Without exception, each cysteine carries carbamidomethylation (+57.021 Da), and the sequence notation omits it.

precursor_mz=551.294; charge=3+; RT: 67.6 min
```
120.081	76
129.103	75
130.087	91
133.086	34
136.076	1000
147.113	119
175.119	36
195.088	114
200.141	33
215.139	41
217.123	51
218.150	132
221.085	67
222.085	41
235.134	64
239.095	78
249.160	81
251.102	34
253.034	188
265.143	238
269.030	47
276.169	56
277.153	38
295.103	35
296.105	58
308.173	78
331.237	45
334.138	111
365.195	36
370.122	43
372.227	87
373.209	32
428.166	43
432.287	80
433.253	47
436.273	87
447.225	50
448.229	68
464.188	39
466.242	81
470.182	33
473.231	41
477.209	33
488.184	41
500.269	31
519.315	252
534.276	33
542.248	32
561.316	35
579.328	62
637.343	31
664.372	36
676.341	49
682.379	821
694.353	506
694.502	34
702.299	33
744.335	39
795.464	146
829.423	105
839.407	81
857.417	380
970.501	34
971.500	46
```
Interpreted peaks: 129.103 (y1-H2O), 130.087 (y1-NH3), 136.076 (imm Y), 147.113 (y1), 195.088 (b2), 200.141 (y2-H2O), 215.139 (int TI), 218.150 (y2), 249.160 (int YI-CO), 251.102 (int YS), 277.153 (int YI), 308.173 (b3), 331.237 (y3), 365.195 (b4), 373.209 (int STLA), 432.287 (y4), 448.229 (b5-H2O), 466.242 (b5), 519.315 (y5), 561.316 (b6-H2O), 579.328 (b6), 664.372 (y6-H2O), 676.341 (b7-H2O), 682.379 (y6), 694.353 (b7), 795.464 (y7), 829.423 (a8), 839.407 (b8-H2O), 857.417 (b8), 970.501 (b9)
Candidates:
1. GHLGTIDYIYSTLAK 0.99
Mods: none
Intensity explained: 70%
Taxon: Aspergillus oryzae
Observed mass: 1650.860 Da

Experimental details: Species listed for the study: Lathyrus oleraceus and Aspergillus oryzae RIB40. The study asks how spore inoculum size affects solid-state fermentation of whole yellow pea by Aspergillus oryzae, grown for 7 days. Aqueous extracts of colonized peas from different inoculum sizes were compared by secretome proteomics, alongside enzyme assays, colonization, biomass loss and sporulation. Cleavage enzyme: trypsin. The instrument was Orbitrap Exploris 480.